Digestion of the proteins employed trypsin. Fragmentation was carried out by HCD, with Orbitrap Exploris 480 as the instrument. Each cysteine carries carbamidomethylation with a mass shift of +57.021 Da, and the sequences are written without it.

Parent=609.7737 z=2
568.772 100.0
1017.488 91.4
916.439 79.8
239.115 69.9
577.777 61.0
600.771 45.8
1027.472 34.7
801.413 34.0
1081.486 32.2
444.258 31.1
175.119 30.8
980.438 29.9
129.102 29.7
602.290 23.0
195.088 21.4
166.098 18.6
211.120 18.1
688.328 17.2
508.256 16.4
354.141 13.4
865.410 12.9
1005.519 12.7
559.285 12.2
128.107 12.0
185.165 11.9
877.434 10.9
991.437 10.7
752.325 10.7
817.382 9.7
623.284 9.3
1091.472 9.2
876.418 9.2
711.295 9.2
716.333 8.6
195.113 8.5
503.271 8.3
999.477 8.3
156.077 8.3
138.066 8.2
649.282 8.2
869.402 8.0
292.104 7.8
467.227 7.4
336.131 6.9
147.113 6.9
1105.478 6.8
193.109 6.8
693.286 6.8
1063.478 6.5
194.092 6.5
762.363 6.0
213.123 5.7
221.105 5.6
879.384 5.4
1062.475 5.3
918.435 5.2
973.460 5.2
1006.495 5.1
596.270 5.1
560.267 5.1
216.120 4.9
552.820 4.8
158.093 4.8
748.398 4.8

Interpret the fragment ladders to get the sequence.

With a charge of 2+, the precursor at m/z 609.7737 amounts to 1217.533 Da as a neutral molecule.

y ladder (C-terminus first), start = water + proton (19.018):
y1 175.119: +156.101 = R
y(n) 508.256: +333.137 = a gap, perhaps F + W
y(n) 623.284: +115.028 = D
y(n) 752.325: +129.041 = E
y(n) 865.410: +113.085 = L/I
y(n) 980.438: +115.028 = D
y(n) 1081.486: +101.048 = T
From the final y ion to the whole peptide (MH+): 137.05 = H

b series, N-terminal end first, starting from the mass of a proton (1.007):
b2 239.115: +238.108 = a gap, perhaps H + T
b3 354.141: +115.026 = D
b4 467.227: +113.086 = L/I
b5 596.270: +129.043 = E
b6 711.295: +115.025 = D

Partial sequence: HTDLED[333.137 Da]R. Read L as L or I.

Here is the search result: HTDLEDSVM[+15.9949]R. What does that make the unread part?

333.137: SVM[+15.9949], 333.136 by calculation
The whole peptide comes to 1217.535 Da, against 1217.533 measured.

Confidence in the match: 0.99
Fragment assignments: [(1017.488, "y9-64"), (916.439, "y8-64"), (239.115, "b2"), (577.777, "parent-64^2+"), (600.771, "parent-18^2+"), (801.413, "y7-64"), (1081.486, "y9"), (444.258, "y4-64"), (175.119, "y1"), (980.438, "y8"), (211.120, "a2"), (688.328, "y6-64"), (508.256, "y4"), (354.141, "b3"), (865.410, "y7"), (559.285, "y5-64"), (752.325, "y6"), (623.284, "y5"), (711.295, "b6"), (467.227, "b4"), (336.131, "b3-18"), (693.286, "b6-18"), (1063.478, "y9-18"), (221.105, "b2-18"), (879.384, "b8-18"), (596.270, "b5"), (158.093, "y1-17")]